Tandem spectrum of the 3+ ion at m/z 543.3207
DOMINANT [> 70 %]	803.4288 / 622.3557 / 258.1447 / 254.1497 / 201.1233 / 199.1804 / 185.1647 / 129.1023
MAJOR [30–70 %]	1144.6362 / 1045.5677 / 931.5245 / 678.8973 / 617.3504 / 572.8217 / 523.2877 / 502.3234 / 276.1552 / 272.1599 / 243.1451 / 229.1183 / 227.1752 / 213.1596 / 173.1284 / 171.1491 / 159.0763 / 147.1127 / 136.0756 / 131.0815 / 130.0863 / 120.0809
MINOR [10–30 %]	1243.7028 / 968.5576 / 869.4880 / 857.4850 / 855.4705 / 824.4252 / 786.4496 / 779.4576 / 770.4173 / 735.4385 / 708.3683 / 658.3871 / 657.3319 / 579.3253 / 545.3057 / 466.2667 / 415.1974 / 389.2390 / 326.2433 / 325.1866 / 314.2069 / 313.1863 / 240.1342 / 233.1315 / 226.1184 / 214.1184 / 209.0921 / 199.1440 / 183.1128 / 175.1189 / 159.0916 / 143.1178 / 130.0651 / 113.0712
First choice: ASIIVVNKWDLIEK (confidence 0.99)
Formula: C76H126N18O21; Monoisotopic mass: 1626.9345 Da; Matched intensity: 82%; Bond coverage: 12 of 13; Taxon: Acetivibrio thermocellus; Order taken from the database: A1-S2
Matched peaks: [(199.1804, "int II-CO"), (254.1497, "b3-H2O"), (622.3557, "y10++"), (129.1023, "y1-H2O"), (201.1233, "int SI"), (185.1647, "int IV-CO"), (803.4288, "y6"), (258.1447, "y2-H2O"), (213.1596, "int IV"), (173.1284, "int SI-CO"), (1045.5677, "y8"), (276.1552, "y2"), (227.1752, "int II"), (1144.6362, "y9"), (572.8217, "y9++"), (678.8973, "y11++"), (131.0815, "a2"), (159.0763, "b2"), (147.1127, "y1"), (171.1491, "int VV-CO"), (523.2877, "y8++"), (617.3504, "y5"), (931.5245, "y7"), (130.0863, "y1-NH3"), (229.1183, "int DL"), (502.3234, "y4"), (243.1451, "int NK"), (272.1599, "b3"), (199.1440, "int VV"), (1243.7028, "y10"), (314.2069, "int SII"), (389.2390, "y3"), (326.2433, "int IIV"), (415.1974, "int WDL"), (214.1184, "int VN"), (735.4385, "y12++"), (159.0916, "Imm-W"), (466.2667, "y7++"), (183.1128, "int SI-H2O"), (313.1863, "int VVN")]

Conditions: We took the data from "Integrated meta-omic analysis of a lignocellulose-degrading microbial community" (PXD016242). A cellulose-degrading, methane-producing microbial consortium (SEM1b) enriched from a biogas reactor was grown on spruce cellulose and sampled over its life cycle at eight time points in triplicate flasks. Metaproteomics, with metatranscriptomics and metabolomics, was used to estimate absolute protein and RNA levels and protein-to-RNA ratios per population over time. The sample: organism: SEM1b microbial consortium (Ruminiclostridium thermocellum, Coprothermobacter proteolyticus, Methanothermobacter thermautotrophicus and others); material: cells from culture; medium: spruce cellulose medium; time: 23 h. Enzymatic digestion was performed using trypsin. MS/MS on Q Exactive, fragmentation by HCD.